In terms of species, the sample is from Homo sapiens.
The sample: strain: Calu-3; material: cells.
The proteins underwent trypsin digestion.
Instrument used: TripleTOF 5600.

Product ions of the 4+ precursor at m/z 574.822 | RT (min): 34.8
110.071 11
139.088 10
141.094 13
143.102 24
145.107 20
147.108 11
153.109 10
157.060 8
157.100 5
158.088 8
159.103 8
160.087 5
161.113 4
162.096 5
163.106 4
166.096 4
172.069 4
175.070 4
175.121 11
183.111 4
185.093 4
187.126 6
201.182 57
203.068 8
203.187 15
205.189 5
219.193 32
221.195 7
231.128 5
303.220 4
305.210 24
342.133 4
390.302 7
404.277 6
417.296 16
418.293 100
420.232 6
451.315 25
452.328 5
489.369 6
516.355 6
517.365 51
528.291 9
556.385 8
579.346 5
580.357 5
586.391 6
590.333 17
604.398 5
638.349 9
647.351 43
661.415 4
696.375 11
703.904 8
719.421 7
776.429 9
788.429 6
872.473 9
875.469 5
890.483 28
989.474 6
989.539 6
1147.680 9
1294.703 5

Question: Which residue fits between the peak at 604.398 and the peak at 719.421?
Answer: Subtraction gives 115.023, which matches the residue mass of aspartate (D) (115.027).

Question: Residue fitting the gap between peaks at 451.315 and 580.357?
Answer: A gap of 129.042 fits glutamate (E), residue mass 129.043.

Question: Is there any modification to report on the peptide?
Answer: Yes. To be listed: an iTRAQ 8-plex tag on the N-terminus and an iTRAQ 8-plex tag on K15.

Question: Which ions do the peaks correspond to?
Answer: {"internal GN": 172.069, "tag ion": 305.210, "a1": 390.302, "b1": 418.293, "y1": 451.315, "a2": 489.369, "b2": 517.365, "y2": 580.357, "b3-H2O": 586.391, "y7²⁺": 590.333, "b3": 604.398, "y8-H2O²⁺": 638.349, "y8²⁺": 647.351, "y9²⁺": 703.904, "b4": 719.421, "b5": 776.429, "b6-H2O": 872.473, "b6": 890.483}

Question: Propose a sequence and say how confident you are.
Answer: [+304.2054]-LVSDGNINSDRIQEK[+304.2054]
P(correct): 99%
Other candidates: none

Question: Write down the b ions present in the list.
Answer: b1, b2, b3, b4, b5 and b6.

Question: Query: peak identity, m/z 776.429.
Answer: What appears at m/z 776.429 is b5, namely the first 5 residues (LVSDG), charge 1+.